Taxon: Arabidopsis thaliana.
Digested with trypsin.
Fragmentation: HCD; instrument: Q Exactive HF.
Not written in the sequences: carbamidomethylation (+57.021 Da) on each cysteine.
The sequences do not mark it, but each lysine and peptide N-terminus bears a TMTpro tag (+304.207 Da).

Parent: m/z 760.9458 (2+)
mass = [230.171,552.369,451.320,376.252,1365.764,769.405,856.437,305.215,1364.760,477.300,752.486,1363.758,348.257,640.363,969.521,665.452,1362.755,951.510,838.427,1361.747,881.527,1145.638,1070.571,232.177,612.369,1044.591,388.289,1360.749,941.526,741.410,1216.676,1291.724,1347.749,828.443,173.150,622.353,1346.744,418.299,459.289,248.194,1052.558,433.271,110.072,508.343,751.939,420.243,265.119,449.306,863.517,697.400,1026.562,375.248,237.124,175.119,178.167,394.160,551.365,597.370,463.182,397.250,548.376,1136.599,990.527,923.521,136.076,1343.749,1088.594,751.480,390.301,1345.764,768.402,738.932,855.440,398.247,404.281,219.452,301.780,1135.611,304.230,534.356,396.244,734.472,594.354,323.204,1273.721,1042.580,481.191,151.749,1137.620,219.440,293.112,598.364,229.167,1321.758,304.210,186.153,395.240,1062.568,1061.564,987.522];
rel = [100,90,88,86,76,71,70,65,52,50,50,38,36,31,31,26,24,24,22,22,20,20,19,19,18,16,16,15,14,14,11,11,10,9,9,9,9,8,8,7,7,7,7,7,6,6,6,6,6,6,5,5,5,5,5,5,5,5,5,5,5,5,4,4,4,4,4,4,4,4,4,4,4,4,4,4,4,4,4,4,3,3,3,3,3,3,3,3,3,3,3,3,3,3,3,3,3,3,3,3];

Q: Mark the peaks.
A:
| m/z | ion |
|---|---|
| 451.320 | y1 +K |
| 552.369 | y2 +T |
| 665.452 | y3 +I |
| 752.486 | y4 +S |
| 881.527 | y5 +E |
| 1044.591 | y6 +Y |
| 1145.638 | y7 +T |
| 376.252 | b1 +A |
| 477.300 | b2 +T |
| 640.363 | b3 +Y |
| 769.405 | b4 +E |
| 856.437 | b5 +S |
| 969.521 | b6 +I |
| 1070.571 | b7 +T |
| 534.356 | y2-H2O |
| 734.472 | y4-H2O |
| 863.517 | y5-H2O |
| 459.289 | b2-H2O |
| 622.353 | b3-H2O |
| 838.427 | b5-H2O |
| 951.510 | b6-H2O |
| 1052.558 | b7-H2O |
| 348.257 | a1 |
| 449.306 | a2 |
| 612.369 | a3 |
| 741.410 | a4 |
| 828.443 | a5 |
| 941.526 | a6 |
| 1042.580 | a7 |
| 751.939 | p-H2O(2+) |
| 237.124 | int TY-CO |
| 265.119 | int TY |
| 293.112 | int YE |
| 394.160 | int TYE |
| 481.191 | int TYES |
| 136.076 | Imm-Y |
| 305.215 | cleaved tag |

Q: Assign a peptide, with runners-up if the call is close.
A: ATYESITK
Conf.: 0.99
Alternative assignments: none found

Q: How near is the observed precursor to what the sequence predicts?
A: Error +1.8 ppm vs. calculated m/z 760.9444.

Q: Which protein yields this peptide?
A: Aconitate hydratase 3, mitochondrial (ACO3, Q9SIB9), residues 707 to 714; it is shared, with other genes numbering 2.